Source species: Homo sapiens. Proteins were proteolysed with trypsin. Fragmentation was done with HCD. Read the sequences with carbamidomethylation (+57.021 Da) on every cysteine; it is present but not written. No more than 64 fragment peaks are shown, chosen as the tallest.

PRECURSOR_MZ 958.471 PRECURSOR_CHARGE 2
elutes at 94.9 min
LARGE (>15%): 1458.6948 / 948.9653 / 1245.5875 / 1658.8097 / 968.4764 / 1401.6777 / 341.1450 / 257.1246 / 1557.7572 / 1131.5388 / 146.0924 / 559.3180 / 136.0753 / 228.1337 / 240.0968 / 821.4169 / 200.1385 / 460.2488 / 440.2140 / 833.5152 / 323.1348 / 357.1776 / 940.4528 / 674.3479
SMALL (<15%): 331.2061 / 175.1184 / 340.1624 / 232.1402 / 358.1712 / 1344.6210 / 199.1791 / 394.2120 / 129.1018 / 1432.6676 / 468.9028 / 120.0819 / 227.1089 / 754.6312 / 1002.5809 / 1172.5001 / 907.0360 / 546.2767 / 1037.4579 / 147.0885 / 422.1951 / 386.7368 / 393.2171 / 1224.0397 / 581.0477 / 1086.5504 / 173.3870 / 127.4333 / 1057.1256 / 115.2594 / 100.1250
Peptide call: QQTVGGVNYFFDVEVGR with an M+1 precursor (probable)
Calculated mass: 1913.9272 Da; Cleavages seen: 14 of 16; Protein: Cystatin-SN (CST1, P01037); Position in protein: 75-91; Taxon: Homo sapiens; Neutral mass: 1914.927 Da (M+1 peak); Order not fixed by the main ion series: G6-V7
Peak identities: 1458.6948 y13; 948.9653 precursor-H2O^2; 1245.5875 y10; 1658.8097 y15; 968.4764 y8; 1401.6777 y12; 341.1450 b3-NH3; 257.1246 b2; 1557.7572 y14; 1131.5388 y9; 559.3180 y5; 136.0753 immonium Y; 240.0968 b2-NH3; 821.4169 y7; 460.2488 y4; 440.2140 b4-NH3; 674.3479 y6; 331.2061 y3; 175.1184 y1; 340.1624 b3-H2O; 232.1402 y2; 358.1712 b3; 120.0819 immonium F